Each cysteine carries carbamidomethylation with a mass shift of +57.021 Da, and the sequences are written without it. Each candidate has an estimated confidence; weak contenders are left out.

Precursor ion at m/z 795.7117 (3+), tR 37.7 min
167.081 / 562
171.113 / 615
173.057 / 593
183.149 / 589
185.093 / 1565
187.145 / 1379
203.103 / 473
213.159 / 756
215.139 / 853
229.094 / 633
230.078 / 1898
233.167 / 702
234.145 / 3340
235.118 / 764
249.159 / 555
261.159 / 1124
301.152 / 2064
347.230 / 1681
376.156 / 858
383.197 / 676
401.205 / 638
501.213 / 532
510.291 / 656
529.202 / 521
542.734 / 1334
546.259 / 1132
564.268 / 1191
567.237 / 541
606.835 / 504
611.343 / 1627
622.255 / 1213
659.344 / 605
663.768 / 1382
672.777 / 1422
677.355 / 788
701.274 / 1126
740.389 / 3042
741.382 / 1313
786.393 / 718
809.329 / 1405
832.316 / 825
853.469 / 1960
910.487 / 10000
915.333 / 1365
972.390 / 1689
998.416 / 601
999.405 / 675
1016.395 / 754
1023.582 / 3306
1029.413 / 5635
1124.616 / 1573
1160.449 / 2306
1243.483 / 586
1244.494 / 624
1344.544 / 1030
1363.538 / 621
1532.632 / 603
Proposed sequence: N[Deamidated]GGVPHDMYGMTTLGIETYISK (prob. 98%)
Molecular formula: C104H161N25O35S2
Monoisotopic mass: 2384.1028 Da
Explained intensity: 69%
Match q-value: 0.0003
Precursor neutral mass: 2384.113 Da
Assignments:
m/z 234.145: y2
m/z 347.230: y3
m/z 510.291: y4
m/z 611.343: y5
m/z 740.389: y6
m/z 853.469: y7
m/z 910.487: y8
m/z 1023.582: y9
m/z 1124.616: y10
m/z 173.057: b2
m/z 230.078: b3
m/z 809.329: b8
m/z 972.390: b9
m/z 1029.413: b10
m/z 1160.449: b11
m/z 1532.632: b15
m/z 1243.483: b12-H2O
m/z 1244.494: b12-NH3
m/z 622.255: b12-H2O++
m/z 1344.544: b13-H2O
m/z 672.777: b13-H2O++
m/z 171.113: LG internal
m/z 185.093: TT-H2O internal
m/z 187.145: TL-CO internal
m/z 203.103: TT internal
m/z 215.139: TL internal
m/z 235.118: PH internal
m/z 401.205: GIET internal
m/z 701.274: PHDMYG internal

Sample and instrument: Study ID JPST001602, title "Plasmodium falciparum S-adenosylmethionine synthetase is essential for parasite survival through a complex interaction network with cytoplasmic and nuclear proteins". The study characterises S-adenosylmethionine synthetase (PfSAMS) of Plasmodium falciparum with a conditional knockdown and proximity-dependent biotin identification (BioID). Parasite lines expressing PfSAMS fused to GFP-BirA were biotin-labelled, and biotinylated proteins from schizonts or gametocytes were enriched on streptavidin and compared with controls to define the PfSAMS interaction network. The sample: organism: Plasmodium falciparum; strain: NF54; extract: streptavidin pull-down of biotinylated proteins; method: nanoLC-MS/MS Orbitrap Exploris 480 DDA positive mode. Protease: trypsin. Fragmentation method: HCD.